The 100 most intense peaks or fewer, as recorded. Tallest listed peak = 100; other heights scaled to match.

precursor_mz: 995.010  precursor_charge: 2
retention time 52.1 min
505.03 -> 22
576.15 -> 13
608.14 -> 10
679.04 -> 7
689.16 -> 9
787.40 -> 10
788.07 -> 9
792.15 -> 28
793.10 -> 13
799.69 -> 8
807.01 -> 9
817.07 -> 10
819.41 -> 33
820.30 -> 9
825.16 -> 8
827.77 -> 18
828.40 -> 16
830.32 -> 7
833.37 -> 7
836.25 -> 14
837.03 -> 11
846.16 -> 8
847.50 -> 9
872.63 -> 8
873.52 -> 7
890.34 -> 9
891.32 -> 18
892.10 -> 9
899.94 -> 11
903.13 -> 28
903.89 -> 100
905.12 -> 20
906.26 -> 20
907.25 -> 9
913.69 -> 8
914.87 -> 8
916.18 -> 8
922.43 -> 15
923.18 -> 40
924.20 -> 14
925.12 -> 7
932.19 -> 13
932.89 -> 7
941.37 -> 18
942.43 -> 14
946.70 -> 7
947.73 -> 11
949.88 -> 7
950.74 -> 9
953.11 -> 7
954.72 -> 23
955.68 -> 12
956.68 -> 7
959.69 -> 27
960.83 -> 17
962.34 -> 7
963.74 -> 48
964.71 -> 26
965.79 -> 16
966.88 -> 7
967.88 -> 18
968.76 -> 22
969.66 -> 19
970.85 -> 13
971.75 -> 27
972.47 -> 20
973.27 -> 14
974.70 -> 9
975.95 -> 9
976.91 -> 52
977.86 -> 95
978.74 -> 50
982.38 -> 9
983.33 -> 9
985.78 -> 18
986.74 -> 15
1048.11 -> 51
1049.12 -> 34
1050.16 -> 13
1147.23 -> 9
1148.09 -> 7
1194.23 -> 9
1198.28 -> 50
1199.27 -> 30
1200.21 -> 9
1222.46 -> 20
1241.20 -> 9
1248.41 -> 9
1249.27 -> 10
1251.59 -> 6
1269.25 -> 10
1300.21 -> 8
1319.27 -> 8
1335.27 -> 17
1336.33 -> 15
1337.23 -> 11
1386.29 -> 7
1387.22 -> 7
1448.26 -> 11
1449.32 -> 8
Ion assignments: [(505.03, "y4+"), (576.15, "y5+ +A"), (689.16, "y6+ +L"), (817.07, "y7+ +Q"), (1048.11, "y10+ +GSS"), (1147.23, "y11+ +V"), (1248.41, "y12+ +T"), (941.37, "b9+"), (825.16, "b8-NH3+"), (985.78, "p-H2O++"), (942.43, "b9+ iso1"), (1049.12, "y10+ iso1"), (1148.09, "y11+ iso1")]
Top candidate: QVDVVISTVGSSQLADQDK (fairly high)
Formula: C83H141N23O33; Theoretical neutral mass: 1988.0062 Da; Explained intensity: 13%; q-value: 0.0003; Neutral mass: 1988.005 Da; Stretches of unproven order: Q1-S7, G10-S12, D16-K19

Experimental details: The proteins had been digested by trypsin. The spectra were recorded with CID fragmentation. The fragment scans are low resolution (about ±0.5 m/z).